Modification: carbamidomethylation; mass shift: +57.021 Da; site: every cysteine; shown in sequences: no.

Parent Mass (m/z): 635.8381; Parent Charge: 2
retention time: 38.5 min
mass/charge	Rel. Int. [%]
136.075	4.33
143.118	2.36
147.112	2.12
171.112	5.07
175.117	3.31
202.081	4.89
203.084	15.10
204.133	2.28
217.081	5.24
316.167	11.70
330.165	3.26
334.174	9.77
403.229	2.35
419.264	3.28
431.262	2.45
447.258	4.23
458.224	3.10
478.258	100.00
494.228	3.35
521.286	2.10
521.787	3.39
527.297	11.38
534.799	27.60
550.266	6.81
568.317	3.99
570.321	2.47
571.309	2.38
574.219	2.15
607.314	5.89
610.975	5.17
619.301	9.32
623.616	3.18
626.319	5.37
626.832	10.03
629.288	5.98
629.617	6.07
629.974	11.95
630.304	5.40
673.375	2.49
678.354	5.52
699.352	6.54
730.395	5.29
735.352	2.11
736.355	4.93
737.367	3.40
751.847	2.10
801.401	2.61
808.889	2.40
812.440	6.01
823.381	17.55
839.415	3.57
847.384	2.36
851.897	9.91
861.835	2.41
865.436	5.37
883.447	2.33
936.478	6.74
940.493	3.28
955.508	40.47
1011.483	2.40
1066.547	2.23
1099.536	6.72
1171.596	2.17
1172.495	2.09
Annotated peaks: y1 (175.12), b2 (203.08), b3 (316.17), y8(2+) (478.26), y9(2+) (534.80), y10(2+) (570.32), prec-H2O(2+) (626.83), y5 (673.38), y6 (730.40), b7 (735.35), y8 (955.51)
Proposed peptide: MALPQGHLTFR
Confidence in the match: 99%
Chemical formula: C57H91N17O14S; Monoisotopic mass: 1269.6652 Da; Intensity explained: 47%; Cleavages seen: 7 of 10; Neutral mass: 1269.662 Da

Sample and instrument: Sample conditions: run type: standard. Fragmentation | HCD. The sample consists of synthetic peptides.